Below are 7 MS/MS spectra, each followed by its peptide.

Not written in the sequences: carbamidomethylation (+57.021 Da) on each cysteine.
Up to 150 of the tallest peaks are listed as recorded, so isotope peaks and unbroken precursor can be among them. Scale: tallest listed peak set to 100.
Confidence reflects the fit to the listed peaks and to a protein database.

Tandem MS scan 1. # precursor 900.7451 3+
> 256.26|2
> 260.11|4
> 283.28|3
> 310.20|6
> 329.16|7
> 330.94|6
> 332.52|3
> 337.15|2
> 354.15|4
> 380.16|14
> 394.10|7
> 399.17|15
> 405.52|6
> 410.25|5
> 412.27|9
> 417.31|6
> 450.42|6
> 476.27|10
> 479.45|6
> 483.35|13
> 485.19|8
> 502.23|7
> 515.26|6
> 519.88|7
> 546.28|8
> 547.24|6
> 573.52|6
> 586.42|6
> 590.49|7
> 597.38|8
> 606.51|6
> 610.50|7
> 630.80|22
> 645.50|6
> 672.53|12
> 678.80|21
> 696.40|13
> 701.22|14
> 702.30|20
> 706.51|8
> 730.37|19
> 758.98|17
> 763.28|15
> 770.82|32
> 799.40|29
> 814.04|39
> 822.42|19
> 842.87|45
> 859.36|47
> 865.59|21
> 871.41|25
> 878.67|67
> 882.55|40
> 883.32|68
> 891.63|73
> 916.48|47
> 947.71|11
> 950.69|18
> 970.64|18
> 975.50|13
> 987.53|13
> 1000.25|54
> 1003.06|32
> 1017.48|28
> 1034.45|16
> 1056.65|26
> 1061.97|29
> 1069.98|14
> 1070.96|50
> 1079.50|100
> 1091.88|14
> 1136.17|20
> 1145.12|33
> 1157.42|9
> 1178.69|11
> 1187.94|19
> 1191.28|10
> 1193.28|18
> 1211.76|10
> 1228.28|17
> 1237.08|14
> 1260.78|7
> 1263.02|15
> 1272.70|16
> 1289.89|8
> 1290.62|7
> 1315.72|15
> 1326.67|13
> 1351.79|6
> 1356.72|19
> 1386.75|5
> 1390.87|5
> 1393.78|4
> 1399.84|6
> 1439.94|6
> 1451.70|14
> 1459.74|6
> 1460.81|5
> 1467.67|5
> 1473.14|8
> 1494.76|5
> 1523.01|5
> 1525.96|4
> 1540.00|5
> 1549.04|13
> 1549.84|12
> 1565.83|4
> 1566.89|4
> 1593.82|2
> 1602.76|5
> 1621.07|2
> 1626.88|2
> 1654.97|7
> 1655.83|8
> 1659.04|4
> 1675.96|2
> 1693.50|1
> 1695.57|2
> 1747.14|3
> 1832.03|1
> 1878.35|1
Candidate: LNALMGTGGLQQCGNSQNCVNACPK(+8.01)
Match confidence: 99%
Peak identities:
412.27 → y3 or b4
483.35 → y4
515.26 → a5
597.38 → y5
678.80 → y12^2
696.40 → y6
701.22 → b7 or b14^2
730.37 → a8
758.98 → y13^2
814.04 → y14-18^2
970.64 → y8
1000.25 → y18^2
1003.06 → b19^2
1056.65 → b11
1079.50 → y20^2
1136.17 → b22-18^2 or y21-18^2
1145.12 → y21^2 or b22^2
1228.28 → y23-18^2
1237.08 → y23^2
1326.67 → b13-18
1356.72 → y12
1602.76 → b16

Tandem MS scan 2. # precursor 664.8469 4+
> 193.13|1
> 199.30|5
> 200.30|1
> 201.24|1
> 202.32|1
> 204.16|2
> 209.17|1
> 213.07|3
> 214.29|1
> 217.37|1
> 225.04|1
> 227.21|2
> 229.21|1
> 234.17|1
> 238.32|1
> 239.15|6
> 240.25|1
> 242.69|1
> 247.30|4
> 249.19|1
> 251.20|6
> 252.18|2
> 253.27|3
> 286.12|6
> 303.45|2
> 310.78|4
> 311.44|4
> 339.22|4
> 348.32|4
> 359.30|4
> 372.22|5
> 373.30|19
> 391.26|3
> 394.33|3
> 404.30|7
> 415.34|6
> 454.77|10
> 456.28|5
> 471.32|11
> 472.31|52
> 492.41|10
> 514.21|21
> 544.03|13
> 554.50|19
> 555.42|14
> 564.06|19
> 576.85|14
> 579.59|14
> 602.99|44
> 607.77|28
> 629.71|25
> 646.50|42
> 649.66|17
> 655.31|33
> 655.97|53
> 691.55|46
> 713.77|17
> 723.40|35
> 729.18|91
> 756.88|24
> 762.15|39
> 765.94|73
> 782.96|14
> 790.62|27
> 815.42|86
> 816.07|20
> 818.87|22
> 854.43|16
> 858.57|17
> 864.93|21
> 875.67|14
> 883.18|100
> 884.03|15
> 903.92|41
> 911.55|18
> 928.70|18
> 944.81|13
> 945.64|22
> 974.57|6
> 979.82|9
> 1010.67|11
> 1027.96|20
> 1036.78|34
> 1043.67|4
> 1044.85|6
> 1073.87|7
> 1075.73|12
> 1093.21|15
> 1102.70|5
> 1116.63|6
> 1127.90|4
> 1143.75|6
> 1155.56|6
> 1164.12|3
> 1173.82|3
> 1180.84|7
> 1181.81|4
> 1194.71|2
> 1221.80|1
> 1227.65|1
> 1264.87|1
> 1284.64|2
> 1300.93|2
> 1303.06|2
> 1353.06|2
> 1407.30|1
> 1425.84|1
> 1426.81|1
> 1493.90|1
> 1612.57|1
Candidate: K(+8.01)DLSNAGAHVVDESVVVDNNIVTSR(+10.01)
Match confidence: 90%
Peak identities:
373.30 → y3
472.31 → y4
544.03 → b16^3
564.06 → y10^2
655.31 → y18^3
691.55 → b20^3
729.18 → b21^3
762.15 → b22^3
765.94 → b15^2
815.42 → b16^2
864.93 → b17^2
911.55 → y8-17
928.70 → y8
979.82 → b19^2
1010.67 → y19^2 or y9-17
1036.78 → b20^2
1093.21 → b21^2

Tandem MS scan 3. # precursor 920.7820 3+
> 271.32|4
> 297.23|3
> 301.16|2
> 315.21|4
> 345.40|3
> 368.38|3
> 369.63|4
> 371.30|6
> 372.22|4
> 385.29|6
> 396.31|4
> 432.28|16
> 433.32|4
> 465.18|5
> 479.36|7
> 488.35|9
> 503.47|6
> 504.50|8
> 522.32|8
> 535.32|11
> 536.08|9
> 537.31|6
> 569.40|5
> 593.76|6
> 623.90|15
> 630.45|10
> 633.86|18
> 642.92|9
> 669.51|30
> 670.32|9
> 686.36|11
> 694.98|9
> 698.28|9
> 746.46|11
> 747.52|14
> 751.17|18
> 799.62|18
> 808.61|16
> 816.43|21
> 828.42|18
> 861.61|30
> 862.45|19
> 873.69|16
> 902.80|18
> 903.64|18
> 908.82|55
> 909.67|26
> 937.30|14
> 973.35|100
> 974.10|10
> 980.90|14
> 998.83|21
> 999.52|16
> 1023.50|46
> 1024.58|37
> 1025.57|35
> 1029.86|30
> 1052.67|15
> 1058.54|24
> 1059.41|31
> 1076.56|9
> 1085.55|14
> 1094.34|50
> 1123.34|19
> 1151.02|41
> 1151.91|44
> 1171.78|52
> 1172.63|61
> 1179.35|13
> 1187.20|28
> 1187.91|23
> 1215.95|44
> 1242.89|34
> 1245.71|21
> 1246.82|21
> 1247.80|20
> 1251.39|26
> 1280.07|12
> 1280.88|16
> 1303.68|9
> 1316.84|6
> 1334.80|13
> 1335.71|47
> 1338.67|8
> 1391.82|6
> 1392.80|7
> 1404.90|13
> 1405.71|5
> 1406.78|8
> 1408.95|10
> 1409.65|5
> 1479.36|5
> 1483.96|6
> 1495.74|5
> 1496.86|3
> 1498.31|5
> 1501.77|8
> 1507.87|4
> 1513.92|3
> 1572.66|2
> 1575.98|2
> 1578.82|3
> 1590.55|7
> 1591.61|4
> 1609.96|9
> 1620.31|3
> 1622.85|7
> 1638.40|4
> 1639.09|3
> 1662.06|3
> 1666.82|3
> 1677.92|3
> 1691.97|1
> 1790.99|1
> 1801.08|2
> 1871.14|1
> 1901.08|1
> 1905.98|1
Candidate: QMQGEEIAEEDLQK(+8.01)AQEQAQAIEK(+8.01)
Match confidence: 99%
Peak identities:
630.45 → y11^2
751.17 → y13^2 or b13^2
799.62 → y14-18^2
808.61 → y14^2
816.43 → b7
937.30 → y16^2
973.35 → y17^2
999.52 → b9-17
1029.86 → y18^2
1052.67 → y9
1094.34 → y19^2
1123.34 → y10
1187.20 → y21^2
1251.39 → y22^2
1303.68 → b23^2
1316.84 → y23^2
1501.77 → b13

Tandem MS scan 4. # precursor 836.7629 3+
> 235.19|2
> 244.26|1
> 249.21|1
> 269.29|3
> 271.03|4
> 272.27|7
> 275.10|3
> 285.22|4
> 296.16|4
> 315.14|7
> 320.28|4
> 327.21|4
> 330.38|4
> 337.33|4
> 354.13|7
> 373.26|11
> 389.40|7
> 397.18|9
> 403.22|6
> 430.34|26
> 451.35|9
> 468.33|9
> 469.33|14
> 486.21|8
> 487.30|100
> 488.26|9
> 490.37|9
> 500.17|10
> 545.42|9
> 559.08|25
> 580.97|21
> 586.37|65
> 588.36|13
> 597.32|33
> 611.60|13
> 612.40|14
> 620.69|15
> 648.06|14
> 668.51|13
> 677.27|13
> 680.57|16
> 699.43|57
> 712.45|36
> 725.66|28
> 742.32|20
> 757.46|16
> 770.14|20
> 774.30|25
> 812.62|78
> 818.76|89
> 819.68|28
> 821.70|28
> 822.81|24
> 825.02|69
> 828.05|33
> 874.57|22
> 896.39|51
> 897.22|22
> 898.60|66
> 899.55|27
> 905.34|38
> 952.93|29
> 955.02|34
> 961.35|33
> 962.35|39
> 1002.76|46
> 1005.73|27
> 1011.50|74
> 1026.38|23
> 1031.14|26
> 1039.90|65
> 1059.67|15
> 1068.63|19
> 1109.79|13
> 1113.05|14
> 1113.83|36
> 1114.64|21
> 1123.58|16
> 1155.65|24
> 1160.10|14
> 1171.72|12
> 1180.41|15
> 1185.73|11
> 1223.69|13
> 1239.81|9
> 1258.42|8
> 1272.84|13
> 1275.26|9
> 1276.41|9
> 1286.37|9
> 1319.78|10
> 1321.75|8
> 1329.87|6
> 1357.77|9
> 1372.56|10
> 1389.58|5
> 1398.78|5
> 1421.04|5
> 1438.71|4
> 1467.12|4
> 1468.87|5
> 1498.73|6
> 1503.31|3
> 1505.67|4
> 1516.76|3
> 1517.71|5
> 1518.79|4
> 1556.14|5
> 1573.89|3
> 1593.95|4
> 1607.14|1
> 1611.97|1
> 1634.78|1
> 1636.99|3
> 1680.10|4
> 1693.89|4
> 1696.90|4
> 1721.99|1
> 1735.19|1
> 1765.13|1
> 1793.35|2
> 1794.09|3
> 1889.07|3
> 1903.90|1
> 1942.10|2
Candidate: QAMK(+8.01)DAGLTNSDIDEVILVGGSTR(+10.01)
Match confidence: 90%
Peak identities:
269.29 → y2-17
327.21 → b6^2
373.26 → y3
430.34 → y4
469.33 → y5-18
487.30 → y5
488.26 → y5 13C
586.37 → y6
620.69 → b12^2
668.51 → b13-18^2
677.27 → b13^2
699.43 → y7
812.62 → y8
896.39 → b17-18^2 or a9
905.34 → b17^2
962.35 → b18^2
1002.76 → b19-18^2
1011.50 → b19^2
1031.14 → b20-18^2
1039.90 → b20^2
1059.67 → b21-18^2
1068.63 → b21^2
1155.65 → y11
1468.87 → b14
1696.90 → b16

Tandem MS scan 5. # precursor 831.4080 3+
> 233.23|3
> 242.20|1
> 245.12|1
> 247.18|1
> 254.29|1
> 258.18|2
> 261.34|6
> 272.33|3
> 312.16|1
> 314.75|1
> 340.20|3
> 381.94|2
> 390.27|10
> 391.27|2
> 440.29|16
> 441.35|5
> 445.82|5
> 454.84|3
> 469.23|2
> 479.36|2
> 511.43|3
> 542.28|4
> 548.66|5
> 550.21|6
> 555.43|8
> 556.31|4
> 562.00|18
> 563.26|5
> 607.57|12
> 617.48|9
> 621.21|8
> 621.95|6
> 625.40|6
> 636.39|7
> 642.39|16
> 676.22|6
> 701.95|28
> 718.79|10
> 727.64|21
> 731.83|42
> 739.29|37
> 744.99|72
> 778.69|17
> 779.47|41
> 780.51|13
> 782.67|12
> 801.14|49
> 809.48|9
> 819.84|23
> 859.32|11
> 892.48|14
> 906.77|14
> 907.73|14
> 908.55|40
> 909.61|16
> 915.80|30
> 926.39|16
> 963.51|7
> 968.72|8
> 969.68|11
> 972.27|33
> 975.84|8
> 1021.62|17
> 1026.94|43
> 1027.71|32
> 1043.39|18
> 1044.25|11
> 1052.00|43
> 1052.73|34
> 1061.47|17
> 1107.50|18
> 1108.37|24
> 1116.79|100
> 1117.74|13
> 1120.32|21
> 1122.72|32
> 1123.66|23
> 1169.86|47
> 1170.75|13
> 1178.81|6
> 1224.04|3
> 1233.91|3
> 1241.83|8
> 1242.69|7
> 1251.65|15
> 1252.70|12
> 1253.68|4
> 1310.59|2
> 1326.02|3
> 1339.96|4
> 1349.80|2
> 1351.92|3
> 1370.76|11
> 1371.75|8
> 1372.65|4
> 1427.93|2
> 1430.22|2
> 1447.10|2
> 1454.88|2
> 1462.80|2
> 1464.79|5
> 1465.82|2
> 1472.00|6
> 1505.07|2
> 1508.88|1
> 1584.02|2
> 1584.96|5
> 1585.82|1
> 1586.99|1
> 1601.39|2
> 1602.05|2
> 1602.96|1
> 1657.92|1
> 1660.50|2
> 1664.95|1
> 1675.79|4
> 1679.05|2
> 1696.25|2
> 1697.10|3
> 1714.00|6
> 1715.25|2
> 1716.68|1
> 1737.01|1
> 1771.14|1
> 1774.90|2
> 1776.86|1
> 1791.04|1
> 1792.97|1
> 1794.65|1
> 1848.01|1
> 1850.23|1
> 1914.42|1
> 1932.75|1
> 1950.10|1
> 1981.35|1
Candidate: FLECLNDK(+8.01)NVETIEHSDWVK(+8.01)
Match confidence: 99%
Peak identities:
233.23 → a2
261.34 → b2
390.27 → b3
391.27 → b3 13C
440.29 → y3
441.35 → y3 13C
454.84 → y7^2
511.43 → y8^2
550.21 → b4
555.43 → y4
562.00 → y9^2
617.48 → y10-18^2
621.21 → b10^2
625.40 → y5-17
642.39 → y5
676.22 → y11^2
701.95 → y17^3
727.64 → b12-18^2
744.99 → y18^3
779.47 → y6
780.51 → y6 13C
782.67 → y19^3
801.14 → y13^2
892.48 → b7
906.77 → y15-18^2
908.55 → y7
909.61 → y7 13C
915.80 → y15^2
926.39 → b15^2
969.68 → b16^2
972.27 → y16^2
1021.62 → y8
1026.94 → b17^2
1052.00 → y17^2
1116.79 → y18^2
1120.32 → b18^2
1122.72 → y9
1123.66 → y9 13C
1169.86 → b19^2
1241.83 → b10
1242.69 → b10 13C
1251.65 → y10
1252.70 → y10 13C
1370.76 → b11
1371.75 → b11 13C
1464.79 → y12
1465.82 → y12 13C
1472.00 → b12
1584.96 → b13
1585.82 → b13 13C
1714.00 → b14

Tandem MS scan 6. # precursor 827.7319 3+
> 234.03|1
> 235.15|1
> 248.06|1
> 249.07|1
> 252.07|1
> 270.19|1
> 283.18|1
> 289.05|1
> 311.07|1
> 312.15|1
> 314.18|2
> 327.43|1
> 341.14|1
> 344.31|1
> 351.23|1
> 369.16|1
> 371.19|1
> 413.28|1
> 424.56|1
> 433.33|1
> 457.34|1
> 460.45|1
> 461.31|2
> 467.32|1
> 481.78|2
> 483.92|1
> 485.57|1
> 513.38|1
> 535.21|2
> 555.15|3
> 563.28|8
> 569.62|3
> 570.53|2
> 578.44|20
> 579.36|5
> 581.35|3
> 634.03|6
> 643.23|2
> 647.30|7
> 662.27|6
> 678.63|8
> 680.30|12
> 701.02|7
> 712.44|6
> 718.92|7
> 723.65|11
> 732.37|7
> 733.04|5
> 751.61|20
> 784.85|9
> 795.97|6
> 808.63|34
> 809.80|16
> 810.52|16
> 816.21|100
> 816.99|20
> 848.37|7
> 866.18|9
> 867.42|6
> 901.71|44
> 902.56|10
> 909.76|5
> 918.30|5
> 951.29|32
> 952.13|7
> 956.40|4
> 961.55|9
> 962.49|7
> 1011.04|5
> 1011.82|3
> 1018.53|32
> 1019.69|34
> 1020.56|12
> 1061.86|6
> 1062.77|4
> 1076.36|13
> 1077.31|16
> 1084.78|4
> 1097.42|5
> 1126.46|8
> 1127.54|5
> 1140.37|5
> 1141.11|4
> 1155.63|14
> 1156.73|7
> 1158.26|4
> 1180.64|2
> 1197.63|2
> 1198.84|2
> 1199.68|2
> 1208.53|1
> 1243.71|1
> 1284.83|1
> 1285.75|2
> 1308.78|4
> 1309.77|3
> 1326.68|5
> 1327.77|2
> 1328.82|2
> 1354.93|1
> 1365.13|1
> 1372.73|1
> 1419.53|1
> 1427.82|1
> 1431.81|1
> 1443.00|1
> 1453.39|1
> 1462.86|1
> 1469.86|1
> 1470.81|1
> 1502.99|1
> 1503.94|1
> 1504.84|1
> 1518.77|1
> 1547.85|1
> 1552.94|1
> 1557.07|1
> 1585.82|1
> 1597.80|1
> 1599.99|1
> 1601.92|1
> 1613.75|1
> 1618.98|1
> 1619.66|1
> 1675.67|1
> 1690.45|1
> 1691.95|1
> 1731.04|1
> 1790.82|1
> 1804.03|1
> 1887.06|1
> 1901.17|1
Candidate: ETVNHVADLFAEHGSNIWFER(+10.01)
Match confidence: 99%
Peak identities:
461.31 → y3
563.28 → b5-18
578.44 → y9^2
581.35 → b5
647.30 → y4
662.27 → b6-18
678.63 → y11^2
680.30 → b6
723.65 → b19^3 or b13-18^2
732.37 → b13^2
784.85 → y20^3
808.63 → y13^2
848.37 → b8-18
866.18 → y14^2
901.71 → y15^2
918.30 → b17^2
951.29 → y16^2
961.55 → y7
1018.53 → y8
1019.69 → y17^2
1076.36 → y18^2 or b19-17^2
1084.78 → b19^2
1126.46 → b10 or y19^2
1155.63 → y9
1156.73 → y9 13C
1180.64 → b11-17
1308.78 → b12-18
1309.77 → b12-18 13C
1326.68 → b12
1327.77 → b12 13C

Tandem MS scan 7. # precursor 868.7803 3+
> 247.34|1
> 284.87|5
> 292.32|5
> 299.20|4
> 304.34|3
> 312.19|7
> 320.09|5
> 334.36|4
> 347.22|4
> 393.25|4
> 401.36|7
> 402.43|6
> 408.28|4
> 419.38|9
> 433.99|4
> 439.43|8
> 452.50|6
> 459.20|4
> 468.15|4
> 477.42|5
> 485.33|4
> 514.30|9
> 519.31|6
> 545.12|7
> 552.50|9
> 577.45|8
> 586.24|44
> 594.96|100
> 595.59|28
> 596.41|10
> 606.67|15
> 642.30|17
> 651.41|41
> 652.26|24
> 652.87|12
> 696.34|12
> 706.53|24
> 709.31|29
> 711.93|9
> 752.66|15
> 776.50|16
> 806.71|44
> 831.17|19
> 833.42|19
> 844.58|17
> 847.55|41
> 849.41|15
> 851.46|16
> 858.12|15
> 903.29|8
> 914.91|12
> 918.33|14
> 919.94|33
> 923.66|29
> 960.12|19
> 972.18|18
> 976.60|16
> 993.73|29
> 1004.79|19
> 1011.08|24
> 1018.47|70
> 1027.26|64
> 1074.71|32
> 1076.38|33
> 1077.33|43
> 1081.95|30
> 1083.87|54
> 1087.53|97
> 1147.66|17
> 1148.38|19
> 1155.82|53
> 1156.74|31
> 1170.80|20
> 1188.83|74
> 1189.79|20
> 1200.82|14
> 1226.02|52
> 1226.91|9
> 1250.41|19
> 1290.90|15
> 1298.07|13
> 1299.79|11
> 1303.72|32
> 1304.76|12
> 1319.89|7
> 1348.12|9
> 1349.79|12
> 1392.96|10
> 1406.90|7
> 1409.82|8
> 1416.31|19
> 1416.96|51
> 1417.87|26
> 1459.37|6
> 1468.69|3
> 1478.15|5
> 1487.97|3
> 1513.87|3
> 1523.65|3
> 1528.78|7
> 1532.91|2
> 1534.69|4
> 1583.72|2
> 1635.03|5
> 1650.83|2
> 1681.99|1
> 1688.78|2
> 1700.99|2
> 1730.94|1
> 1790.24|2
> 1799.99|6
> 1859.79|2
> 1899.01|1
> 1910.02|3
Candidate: FYQLPQSEYFLPSQTNFIFVK(+8.01)
Match confidence: 98%
Peak identities:
401.36 → y3
439.43 → b3
552.50 → b4
594.96 → y10^2
651.41 → y11^2
709.31 → b11^2
806.71 → y13^2
847.55 → b7-17
914.91 → y15^2
976.60 → b8-17
993.73 → b8
1004.79 → y8
1027.26 → y17^2
1074.71 → y9-17 or y18-18^2
1083.87 → y18^2
1147.66 → y19^2
1170.80 → y10-18
1188.83 → y10
1189.79 → y10 13C
1226.02 → b20^2
1303.72 → b10
1304.76 → b10 13C
1416.96 → b11
1417.87 → b11 13C
1513.87 → b12

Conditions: Species sampled: Staphylococcus aureus subsp. aureus str. Newman. The protein sample was treated with trypsin for digestion. MS2 resolution: low (0.5 m/z tolerance).